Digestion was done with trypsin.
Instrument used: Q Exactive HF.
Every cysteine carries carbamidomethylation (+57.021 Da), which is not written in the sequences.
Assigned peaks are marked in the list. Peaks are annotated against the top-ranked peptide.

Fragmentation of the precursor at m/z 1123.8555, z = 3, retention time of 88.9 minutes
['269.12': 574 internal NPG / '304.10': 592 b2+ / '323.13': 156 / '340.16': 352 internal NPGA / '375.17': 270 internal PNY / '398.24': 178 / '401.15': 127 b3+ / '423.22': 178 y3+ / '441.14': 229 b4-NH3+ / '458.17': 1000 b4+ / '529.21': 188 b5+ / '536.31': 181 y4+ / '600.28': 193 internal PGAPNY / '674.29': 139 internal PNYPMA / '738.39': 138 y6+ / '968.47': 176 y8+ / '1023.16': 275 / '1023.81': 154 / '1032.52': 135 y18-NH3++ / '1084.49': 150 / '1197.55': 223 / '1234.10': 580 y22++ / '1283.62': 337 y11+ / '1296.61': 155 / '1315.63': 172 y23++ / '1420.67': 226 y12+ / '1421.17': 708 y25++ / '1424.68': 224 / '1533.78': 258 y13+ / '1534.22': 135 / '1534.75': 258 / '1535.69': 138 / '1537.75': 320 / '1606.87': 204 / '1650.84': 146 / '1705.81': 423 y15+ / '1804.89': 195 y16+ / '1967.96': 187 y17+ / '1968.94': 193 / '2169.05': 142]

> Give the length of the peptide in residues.
It contains 30 residues.

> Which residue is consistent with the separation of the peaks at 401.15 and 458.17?
The spacing comes out at 57.02. That corresponds to glycine (G), residue mass 57.02.

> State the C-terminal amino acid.
K = lysine.

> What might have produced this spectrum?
{"(ac)-M(ox)NPGAPNYPMASLYVGDLHSDITEAMLFEK": "99%"}

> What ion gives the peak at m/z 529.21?
mz=529.21; ion=b5+; description=the first 5 residues (MNPGA), charge 1+

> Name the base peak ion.
The identity of the m/z 458.17 peak is b4+: the first 4 residues (MNPG), charge 1+.

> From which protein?
Polyadenylate-binding protein (100113726, A0A7M7J6Q0), residues 1 to 30.

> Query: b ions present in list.
b2, b3, b4 and b5.